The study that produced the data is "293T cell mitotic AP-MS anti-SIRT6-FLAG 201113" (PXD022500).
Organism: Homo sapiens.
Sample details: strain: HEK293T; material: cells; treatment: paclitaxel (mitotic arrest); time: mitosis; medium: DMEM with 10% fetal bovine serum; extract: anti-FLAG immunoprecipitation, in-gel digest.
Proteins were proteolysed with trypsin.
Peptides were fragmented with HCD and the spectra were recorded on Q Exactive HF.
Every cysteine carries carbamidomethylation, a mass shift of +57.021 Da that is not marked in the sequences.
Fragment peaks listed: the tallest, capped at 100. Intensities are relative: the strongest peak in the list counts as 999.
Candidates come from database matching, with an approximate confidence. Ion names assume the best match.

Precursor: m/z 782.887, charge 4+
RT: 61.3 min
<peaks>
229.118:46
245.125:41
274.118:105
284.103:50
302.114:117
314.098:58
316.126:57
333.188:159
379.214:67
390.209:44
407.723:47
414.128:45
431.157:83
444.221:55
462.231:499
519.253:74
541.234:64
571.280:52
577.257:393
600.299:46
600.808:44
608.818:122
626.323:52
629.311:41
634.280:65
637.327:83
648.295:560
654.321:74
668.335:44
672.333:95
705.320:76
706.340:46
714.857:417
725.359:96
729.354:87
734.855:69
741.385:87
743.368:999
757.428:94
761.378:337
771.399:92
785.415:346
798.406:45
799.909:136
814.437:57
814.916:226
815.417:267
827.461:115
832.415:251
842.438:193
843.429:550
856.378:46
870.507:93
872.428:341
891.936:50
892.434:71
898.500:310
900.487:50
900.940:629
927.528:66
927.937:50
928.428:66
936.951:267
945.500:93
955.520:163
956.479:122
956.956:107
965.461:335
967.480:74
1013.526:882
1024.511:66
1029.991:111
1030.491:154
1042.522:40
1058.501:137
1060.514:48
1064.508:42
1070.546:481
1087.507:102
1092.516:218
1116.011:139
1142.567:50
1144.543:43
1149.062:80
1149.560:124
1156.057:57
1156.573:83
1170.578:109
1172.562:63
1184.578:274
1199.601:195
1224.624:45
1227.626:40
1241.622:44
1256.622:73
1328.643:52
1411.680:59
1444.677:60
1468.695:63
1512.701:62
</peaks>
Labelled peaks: nothing assigned
Peptide call: no peptide assigned